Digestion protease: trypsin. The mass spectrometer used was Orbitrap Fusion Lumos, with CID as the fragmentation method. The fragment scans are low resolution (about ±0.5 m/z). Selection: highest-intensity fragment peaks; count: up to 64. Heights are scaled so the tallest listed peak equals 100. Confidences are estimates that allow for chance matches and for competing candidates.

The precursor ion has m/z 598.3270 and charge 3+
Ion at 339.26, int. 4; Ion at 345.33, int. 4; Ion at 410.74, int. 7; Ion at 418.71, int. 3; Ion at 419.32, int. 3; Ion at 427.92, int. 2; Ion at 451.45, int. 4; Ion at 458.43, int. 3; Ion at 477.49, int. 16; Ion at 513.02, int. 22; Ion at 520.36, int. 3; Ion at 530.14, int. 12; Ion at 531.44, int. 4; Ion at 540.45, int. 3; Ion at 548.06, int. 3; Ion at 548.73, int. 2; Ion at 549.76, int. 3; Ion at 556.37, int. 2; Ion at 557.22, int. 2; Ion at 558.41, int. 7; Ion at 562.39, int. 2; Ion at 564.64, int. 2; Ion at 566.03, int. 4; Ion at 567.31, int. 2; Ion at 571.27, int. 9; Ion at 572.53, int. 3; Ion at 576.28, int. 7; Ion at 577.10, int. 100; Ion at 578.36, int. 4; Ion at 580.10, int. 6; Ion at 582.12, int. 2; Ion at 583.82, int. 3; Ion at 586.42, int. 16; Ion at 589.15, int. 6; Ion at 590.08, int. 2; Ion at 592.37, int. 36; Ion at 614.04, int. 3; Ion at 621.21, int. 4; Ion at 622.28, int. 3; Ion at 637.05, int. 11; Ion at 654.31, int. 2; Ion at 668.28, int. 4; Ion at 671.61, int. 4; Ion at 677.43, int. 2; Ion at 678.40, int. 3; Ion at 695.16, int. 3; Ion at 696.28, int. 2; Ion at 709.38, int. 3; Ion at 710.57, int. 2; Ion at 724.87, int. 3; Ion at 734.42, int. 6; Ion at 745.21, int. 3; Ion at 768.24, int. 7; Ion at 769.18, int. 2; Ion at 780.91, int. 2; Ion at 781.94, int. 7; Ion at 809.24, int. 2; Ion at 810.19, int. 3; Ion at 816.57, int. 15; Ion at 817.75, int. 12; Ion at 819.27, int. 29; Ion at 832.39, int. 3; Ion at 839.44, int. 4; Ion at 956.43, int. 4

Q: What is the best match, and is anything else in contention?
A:
1) [TMTpro]-IIM[Oxidation]YDQNHLLGR - 95%

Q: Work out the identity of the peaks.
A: y3 (345.33) | y4 (458.43) | b2 (531.44) | precursor-H2O 3+ (592.37) | b3 (678.40) | y6 (709.38) | b5 (956.43)

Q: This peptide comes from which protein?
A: RNA polymerase-associated protein CTR9 homolog (CTR9, Q6PD62), residues 123 to 134.

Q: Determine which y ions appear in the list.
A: y3, y4 and y6.

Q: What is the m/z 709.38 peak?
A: m/z 709.38: y6, the last 6 residues (NHLLGR), charge 1+.